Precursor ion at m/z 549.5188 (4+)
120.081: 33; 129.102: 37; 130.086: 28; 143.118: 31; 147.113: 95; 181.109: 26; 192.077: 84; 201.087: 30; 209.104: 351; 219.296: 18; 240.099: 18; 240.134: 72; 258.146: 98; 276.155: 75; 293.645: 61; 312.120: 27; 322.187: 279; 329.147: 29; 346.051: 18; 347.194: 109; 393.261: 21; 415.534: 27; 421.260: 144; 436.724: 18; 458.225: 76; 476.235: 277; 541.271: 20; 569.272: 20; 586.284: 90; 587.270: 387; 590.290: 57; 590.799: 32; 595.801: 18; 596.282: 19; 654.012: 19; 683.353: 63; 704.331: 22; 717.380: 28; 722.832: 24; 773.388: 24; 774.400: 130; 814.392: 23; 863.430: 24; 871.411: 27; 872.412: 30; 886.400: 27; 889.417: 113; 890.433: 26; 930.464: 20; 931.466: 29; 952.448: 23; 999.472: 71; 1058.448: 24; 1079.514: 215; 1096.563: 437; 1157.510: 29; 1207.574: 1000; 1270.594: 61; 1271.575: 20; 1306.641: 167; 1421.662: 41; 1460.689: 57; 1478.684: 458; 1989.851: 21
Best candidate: AHLVFDMHQQVDGLQEAEK
Confidence in the match: very strong, 99%
Modifications: none; Formula: C95H147N27O31S; Calculated monoisotopic mass: 2194.0477 Da; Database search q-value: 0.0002; Measured neutral mass: 2194.046 Da; Residues whose order the peaks leave open: A1-H2, F5-D6, H8-Q9, L14-Q15
Peaks accounted for: 120.081 -> imm. F, 129.102 -> y1-H2O, 130.086 -> y1-NH3, 147.113 -> y1, 181.109 -> a2, 201.087 -> int(EA), 209.104 -> b2, 258.146 -> y2-H2O, 276.155 -> y2, 293.645 -> y5-H2O^2, 322.187 -> b3, 329.147 -> int(QEA), 347.194 -> y3, 393.261 -> a4, 421.260 -> b4, 458.225 -> y4-H2O, 476.235 -> y4, 586.284 -> y5-H2O, 587.270 -> y5-NH3, 683.353 -> b6, 717.380 -> y6, 774.400 -> y7, 814.392 -> b7, 871.411 -> y8-H2O, 889.417 -> y8, 1079.514 -> b9, 1207.574 -> b10, 1306.641 -> b11, 1421.662 -> b12, 1460.689 -> b13-H2O, 1478.684 -> b13

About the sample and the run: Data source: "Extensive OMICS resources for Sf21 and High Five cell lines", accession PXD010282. Organisms in this study: Spodoptera frugiperda and Trichoplusia ni. The sample: strain: High Five; material: cells; extract: tryptic peptides, high pH reversed-phase prefractionated; method: MaxQuant Andromeda peak list, HCD FTMS. The proteins were cleaved with trypsin. Charge deconvolution was applied to those fragments whose charge was readable.